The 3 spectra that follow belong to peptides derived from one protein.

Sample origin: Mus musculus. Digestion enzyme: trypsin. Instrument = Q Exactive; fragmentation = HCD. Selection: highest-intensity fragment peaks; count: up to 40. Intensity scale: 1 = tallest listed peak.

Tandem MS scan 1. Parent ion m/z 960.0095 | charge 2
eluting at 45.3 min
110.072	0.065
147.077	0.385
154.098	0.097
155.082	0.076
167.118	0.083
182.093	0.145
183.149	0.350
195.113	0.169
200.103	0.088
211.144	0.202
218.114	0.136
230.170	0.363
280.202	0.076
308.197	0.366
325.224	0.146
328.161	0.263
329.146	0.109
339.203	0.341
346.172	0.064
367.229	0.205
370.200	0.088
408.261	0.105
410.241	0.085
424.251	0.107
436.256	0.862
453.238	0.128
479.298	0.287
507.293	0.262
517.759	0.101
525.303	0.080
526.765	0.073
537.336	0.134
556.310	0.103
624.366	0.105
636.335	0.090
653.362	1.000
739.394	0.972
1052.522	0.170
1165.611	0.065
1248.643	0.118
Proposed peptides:
* (tmt)-HGLSDPSEITPPIQAQ (prob. 0.99)
Ions assigned: 147.077: y1+, 218.114: y2+, 346.172: y3+, 556.310: y5+, 653.362: y6+, 367.229: b1+, 424.251: b2+, 537.336: b3+, 624.366: b4+, 739.394: b5+, 1052.522: b8+, 526.765: b8++, 1165.611: b9+, 200.103: y2-H2O+, 328.161: y3-H2O+, 329.146: y3-NH3+, 636.335: y6-NH3+, 517.759: b8-H2O++, 1248.643: b10-H2O+, 167.118: internal-PP-CO, 183.149: internal-PI-CO, 195.113: internal-PP, 211.144: internal-PI, 308.197: internal-PPI, 339.203: internal-PIQ, 410.241: internal-PIQA, 436.256: internal-PPIQ, 507.293: internal-PPIQA, 110.072: immonium H, 230.170: cleaved tag

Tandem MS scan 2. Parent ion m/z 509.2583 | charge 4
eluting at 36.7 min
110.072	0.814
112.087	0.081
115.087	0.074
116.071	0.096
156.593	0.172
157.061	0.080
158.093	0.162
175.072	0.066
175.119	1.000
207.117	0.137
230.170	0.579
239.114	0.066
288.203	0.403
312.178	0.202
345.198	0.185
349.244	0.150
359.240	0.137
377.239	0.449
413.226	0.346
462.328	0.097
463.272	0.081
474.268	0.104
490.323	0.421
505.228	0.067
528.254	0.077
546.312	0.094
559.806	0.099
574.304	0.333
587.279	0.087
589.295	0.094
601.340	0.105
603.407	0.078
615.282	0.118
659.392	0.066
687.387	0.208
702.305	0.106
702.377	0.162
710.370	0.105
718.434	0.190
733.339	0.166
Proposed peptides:
* (tmt)-FIIN(deam)DREVSDSDTHR (prob. 0.98)
Ions assigned: 175.119: y1+, 312.178: y2+, 156.593: y2++, 413.226: y3+, 207.117: y3++, 528.254: y4+, 615.282: y5+, 377.239: b1+, 490.323: b2+, 603.407: b3+, 718.434: b4+, 559.806: b7++, 710.370: b10++, 158.093: y1-NH3+, 349.244: a1+, 462.328: a2+, 239.114: internal-TH, 110.072: immonium H, 112.087: immonium R-NH3, 230.170: cleaved tag

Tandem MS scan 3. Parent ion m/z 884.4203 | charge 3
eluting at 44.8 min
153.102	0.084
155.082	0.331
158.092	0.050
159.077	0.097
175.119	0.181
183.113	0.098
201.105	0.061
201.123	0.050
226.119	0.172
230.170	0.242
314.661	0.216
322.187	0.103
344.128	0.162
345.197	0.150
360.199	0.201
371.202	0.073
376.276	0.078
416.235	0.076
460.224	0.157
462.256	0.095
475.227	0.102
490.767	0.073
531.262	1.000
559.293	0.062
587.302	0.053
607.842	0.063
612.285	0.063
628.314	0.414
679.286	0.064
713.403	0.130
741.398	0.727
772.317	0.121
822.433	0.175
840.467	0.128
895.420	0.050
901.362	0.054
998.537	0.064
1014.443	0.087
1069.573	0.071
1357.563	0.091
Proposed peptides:
* (tmt)-DADPLVTGAPGAPMDLQ(deam)C(cam)HDANR (prob. 0.99)
Ions assigned: 175.119: y1+, 360.199: y3+, 475.227: y4+, 612.285: y5+, 772.317: y6+, 901.362: y7+, 1014.443: y8+, 1357.563: y11+, 679.286: y11++, 345.197: b1+, 416.235: b2+, 531.262: b3+, 628.314: b4+, 741.398: b5+, 840.467: b6+, 998.537: b8+, 1069.573: b9+, 158.092: y1-NH3+, 713.403: a5+, 155.082: internal-PG, 159.077: internal-TG, 183.113: internal-VT-H2O, 201.123: internal-VT, 226.119: internal-GAP, 344.128: internal-PMD, 230.170: cleaved tag

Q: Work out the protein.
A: Myomesin 2 (Myom2, Q14BI5).

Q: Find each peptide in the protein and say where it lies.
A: DADPLVTGAPGAPMDLQCHDANR (374-396), HGLSDPSEITPPIQAQ (591-606), FIINDREVSDSDTHR (1049-1063).

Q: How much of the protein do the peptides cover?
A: Residue count: 54 covered of 1463 total (4%).